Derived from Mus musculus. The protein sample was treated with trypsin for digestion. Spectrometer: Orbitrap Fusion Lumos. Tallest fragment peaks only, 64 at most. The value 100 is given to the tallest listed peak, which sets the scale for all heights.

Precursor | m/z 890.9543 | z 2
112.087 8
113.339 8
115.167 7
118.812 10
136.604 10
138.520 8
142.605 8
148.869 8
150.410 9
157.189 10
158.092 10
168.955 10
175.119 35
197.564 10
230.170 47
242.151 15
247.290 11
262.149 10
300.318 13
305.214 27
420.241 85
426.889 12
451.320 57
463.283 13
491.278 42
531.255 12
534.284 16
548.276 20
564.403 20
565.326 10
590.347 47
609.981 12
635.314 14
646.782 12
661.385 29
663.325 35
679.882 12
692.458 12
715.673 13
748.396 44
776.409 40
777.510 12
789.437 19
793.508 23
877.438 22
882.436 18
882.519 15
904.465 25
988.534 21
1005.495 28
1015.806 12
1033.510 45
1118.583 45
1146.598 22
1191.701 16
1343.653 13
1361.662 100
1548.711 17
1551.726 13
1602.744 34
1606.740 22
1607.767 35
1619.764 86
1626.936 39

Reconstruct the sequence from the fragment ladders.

The precursor ion (m/z 890.9543, charge 2+) has a neutral mass of 1779.894 Da.

The y series is read from the C-terminus and starts from water plus a proton (19.018):
y1 175.119: +156.101 = R
y2 262.149: +87.030 = S
y(n) 548.276: +286.127 = an unassigned stretch
y(n) 635.314: +87.038 = S
y(n) 748.396: +113.082 = L/I
y(n) 877.438: +129.042 = E
y(n) 1005.495: +128.057 = Q
y(n) 1118.583: +113.088 = L/I
y(n) 1361.662: +243.079 = a gap, perhaps D + Q, or E + N
Mass difference, last y ion to MH+: 419.24 = D with the terminal +304.21

b ladder, starting at 1.007 for a proton, read from the N-terminus:
b1 420.241: +419.234 = D with the terminal +304.21
b2 534.284: +114.043 = N
b3 663.325: +129.041 = E
b4 776.409: +113.084 = L/I
b5 904.465: +128.056 = Q
b6 1033.510: +129.045 = E
b7 1146.598: +113.088 = L/I

The steps fix (tmtpro)-DNELQELS{286.127}SR, where a mass stands for residues that they leave open. Any L could be I.

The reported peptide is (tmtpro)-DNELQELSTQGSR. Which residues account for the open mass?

- TQG: calculated 286.128, observed 286.127
Whole peptide: calculated 1779.892 Da, measured 1779.894.

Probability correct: 99%
Fragment assignments:
* 112.087 = immonium R-NH3
* 158.092 = y1-NH3
* 175.119 = y1
* 242.151 = internal LQ
* 262.149 = y2
* 305.214 = cleaved tag
* 420.241 = b1
* 531.255 = y5-NH3
* 534.284 = b2
* 548.276 = y5
* 635.314 = y6
* 663.325 = b3
* 748.396 = y7
* 776.409 = b4
* 877.438 = y8
* 882.436 = precursor-NH3++
* 904.465 = b5
* 1005.495 = y9
* 1033.510 = b6
* 1118.583 = y10
* 1146.598 = b7
* 1343.653 = y12-H2O
* 1361.662 = y12